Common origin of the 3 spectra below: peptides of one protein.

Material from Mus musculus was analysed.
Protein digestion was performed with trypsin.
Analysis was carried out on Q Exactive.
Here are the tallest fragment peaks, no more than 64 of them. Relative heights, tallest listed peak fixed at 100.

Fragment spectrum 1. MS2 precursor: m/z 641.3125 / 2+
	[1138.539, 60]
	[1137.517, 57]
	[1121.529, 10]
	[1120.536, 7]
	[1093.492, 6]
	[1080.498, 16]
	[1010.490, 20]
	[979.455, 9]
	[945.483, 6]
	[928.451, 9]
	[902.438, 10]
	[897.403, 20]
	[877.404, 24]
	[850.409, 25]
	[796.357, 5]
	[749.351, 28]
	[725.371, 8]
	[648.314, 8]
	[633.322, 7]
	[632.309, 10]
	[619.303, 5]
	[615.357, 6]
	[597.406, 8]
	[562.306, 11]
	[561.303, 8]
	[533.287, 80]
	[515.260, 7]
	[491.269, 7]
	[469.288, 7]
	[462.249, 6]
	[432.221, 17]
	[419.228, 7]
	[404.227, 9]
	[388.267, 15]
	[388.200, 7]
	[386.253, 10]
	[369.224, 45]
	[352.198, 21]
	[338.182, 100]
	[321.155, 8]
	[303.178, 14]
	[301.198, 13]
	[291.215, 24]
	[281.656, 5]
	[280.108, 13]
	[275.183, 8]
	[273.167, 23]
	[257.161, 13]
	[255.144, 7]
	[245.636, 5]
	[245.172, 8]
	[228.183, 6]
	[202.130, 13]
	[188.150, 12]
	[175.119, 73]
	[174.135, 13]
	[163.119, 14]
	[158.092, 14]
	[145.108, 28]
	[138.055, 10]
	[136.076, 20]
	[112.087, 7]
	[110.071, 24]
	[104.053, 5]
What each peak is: y1 +R at 175.12; y4 +GMV at 462.25; y5 +A at 533.29; y6 +D at 648.31; y8 +TT at 850.41; y9 +E at 979.46; y10 +T at 1080.50; b1 +(itraq4)-G at 202.13; b2 +T at 303.18; b3 +E at 432.22; b6 +TTD at 749.35; b8 +AG at 877.40; y1-NH3 at 158.09; y2-NH3 at 257.16; y3-NH3 at 388.20; b4-H2O at 515.26; a1 at 174.14; a2 at 275.18; a3 at 404.23; precursor-H2O++ at 632.31; imm. M at 104.05; imm. R-NH3 at 112.09; intact tag at 145.11
Potential peptides:
1) (itraq4)-GTETTDAGMVR, probability 99%

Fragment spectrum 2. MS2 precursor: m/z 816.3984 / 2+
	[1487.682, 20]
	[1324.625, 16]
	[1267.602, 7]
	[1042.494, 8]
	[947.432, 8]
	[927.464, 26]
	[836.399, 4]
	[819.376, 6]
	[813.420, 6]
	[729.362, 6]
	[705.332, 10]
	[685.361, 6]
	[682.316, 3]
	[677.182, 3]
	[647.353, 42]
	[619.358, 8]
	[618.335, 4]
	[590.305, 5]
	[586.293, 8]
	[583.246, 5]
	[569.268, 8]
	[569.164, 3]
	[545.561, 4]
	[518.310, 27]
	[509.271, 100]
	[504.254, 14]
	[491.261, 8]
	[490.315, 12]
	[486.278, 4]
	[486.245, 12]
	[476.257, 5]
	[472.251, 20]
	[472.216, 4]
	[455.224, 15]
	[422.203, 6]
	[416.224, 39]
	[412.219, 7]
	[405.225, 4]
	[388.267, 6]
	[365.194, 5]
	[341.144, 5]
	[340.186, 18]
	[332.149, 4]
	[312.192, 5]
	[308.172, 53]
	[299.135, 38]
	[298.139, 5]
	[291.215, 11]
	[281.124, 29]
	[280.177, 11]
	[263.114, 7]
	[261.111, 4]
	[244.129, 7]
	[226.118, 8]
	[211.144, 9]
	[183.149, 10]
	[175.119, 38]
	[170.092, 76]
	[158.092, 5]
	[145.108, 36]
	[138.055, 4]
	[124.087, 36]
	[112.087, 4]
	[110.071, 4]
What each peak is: y1 +R at 175.12; y4 +PAE at 472.25; y5 +N at 586.29; y6 +V at 685.36; y7 +Q at 813.42; y8 +N at 927.46; y9 +D at 1042.49; y11 +PQ at 1267.60; y12 +G at 1324.63; b1 +(itraq4)-Y at 308.17; b2 +G at 365.19; b4 +PQ at 590.31; b5 +D at 705.33; b6 +N at 819.38; b7 +Q at 947.43; y1-NH3 at 158.09; y4-NH3 at 455.22; y5-NH3 at 569.27; a1 at 280.18; internal PAE at 298.14; internal PQD at 341.14; internal PQDNQ at 583.25; internal PQDNQV at 682.32; imm. R-NH3 at 112.09; intact tag at 145.11
Potential peptides:
1) (itraq4)-YGPQDNQVNPAER, probability 99%

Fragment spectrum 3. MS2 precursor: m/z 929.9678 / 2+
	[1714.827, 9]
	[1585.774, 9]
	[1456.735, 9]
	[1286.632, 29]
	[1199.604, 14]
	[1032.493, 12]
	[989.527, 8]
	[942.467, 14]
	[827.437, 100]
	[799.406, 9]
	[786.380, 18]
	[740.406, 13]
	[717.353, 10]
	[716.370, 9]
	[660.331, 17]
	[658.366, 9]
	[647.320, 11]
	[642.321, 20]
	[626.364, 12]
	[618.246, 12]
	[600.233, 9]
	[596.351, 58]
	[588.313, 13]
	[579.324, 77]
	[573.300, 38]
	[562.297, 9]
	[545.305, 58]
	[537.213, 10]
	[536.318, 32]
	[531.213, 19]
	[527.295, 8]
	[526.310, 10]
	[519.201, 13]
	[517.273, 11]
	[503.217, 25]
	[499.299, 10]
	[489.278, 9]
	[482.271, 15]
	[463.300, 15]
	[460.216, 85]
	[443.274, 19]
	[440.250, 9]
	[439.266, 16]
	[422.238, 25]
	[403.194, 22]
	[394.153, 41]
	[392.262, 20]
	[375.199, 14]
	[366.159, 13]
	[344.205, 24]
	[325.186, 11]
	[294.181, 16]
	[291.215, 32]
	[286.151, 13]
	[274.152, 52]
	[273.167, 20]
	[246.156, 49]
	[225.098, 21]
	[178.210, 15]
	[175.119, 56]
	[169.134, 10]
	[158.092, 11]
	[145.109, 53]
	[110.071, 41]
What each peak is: y1 +R at 175.12; y4 +PVQ at 499.30; y5 +P at 596.35; y7 +GS at 740.41; y8 +S at 827.44; y9 +D at 942.47; y12 +GSI at 1199.60; y13 +S at 1286.63; y15 +GL at 1456.74; y16 +E at 1585.77; b1 +(itraq4)-E at 274.15; b2 +E at 403.19; b3 +G at 460.22; b4 +L at 573.30; b5 +S at 660.33; b6 +G at 717.35; b9 +SID at 1032.49; y1-NH3 at 158.09; y2-NH3 at 286.15; y4-NH3 at 482.27; y5-NH3 at 579.32; b5-H2O at 642.32; b7-H2O at 786.38; a1 at 246.16; a2 at 375.20; a4 at 545.31; internal PPV at 294.18; internal PVQ at 325.19; internal PPVQ at 422.24; intact tag at 145.11
Potential peptides:
1) (itraq4)-EEGLSGSIDSGSPPVQR, probability 99%

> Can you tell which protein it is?
A disintegrin and metallopeptidase domain 6B (Adam6b, Q6IMH7).

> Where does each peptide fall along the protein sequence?
YGPQDNQVNPAER (309-321), GTETTDAGMVR (611-621), EEGLSGSIDSGSPPVQR (678-694).

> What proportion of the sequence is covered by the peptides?
That is 41 of 756 residues, so 5%.